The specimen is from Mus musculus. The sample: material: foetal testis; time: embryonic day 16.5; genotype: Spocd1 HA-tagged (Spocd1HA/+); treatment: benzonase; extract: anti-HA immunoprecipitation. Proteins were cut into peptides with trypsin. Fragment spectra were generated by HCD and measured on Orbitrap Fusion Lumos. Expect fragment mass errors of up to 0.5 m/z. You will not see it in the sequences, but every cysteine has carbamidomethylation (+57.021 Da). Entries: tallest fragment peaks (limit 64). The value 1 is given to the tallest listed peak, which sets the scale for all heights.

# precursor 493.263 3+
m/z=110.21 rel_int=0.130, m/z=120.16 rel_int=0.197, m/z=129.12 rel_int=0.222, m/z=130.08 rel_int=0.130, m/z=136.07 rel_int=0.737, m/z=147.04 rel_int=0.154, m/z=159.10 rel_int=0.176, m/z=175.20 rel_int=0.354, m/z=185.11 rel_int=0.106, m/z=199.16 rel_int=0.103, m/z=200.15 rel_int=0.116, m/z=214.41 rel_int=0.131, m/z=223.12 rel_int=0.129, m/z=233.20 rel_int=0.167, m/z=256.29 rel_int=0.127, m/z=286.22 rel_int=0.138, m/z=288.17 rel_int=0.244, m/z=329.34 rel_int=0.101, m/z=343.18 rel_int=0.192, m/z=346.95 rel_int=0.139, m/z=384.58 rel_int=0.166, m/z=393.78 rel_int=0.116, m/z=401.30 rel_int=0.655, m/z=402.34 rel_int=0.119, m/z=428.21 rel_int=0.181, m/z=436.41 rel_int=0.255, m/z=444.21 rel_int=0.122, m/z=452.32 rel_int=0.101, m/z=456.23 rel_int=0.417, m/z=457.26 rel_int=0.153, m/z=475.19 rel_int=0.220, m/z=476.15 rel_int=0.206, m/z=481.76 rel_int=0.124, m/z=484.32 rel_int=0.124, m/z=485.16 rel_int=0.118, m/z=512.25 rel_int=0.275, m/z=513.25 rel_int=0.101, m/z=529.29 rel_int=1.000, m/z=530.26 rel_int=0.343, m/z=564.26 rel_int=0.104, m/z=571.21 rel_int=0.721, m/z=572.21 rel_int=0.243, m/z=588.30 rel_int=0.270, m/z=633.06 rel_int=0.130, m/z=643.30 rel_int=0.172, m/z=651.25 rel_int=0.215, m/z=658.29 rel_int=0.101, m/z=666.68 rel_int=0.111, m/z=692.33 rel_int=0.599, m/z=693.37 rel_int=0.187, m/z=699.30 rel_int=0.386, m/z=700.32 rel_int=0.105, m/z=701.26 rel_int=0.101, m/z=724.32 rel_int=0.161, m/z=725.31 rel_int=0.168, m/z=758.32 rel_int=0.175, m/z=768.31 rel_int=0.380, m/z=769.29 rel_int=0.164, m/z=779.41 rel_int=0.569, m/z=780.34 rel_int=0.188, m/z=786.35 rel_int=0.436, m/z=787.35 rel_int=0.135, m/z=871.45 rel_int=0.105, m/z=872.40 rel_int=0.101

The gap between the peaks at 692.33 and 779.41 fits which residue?
It works out to 87.08, which fits serine (S) (residue mass 87.03).

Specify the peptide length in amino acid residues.
It contains 12 residues.

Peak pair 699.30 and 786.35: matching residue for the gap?
They sit 87.05 apart, and that matches serine (S) (residue mass 87.03).

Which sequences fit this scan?
1. REGIDQSYQLLR (99%)

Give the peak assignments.
129.12  a1+
136.07  Y immonium
175.20  y1+
286.22  b2+ or b5++
288.17  y2+
343.18  b3+
393.78  b7++
401.30  y3+
402.34  y3+ isotope
428.21  a4+
456.23  b4+
457.26  b4+ isotope
475.19  b8++
512.25  y4-NH3+ or y8++
529.29  y4+
530.26  y4+ isotope
571.21  b5+
572.21  b5+ isotope
692.33  y5+
693.37  y5+ isotope
699.30  b6+
700.32  b6+ isotope
768.31  b7-H2O+
769.29  b7-H2O+ isotope
779.41  y6+
780.34  y6+ isotope
786.35  b7+
787.35  b7+ isotope

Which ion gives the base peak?
m/z 529.29 corresponds to y4+, i.e. the last 4 residues (QLLR), charge 1+.

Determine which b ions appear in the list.
b3, b4, b5, b6, b7 and b8.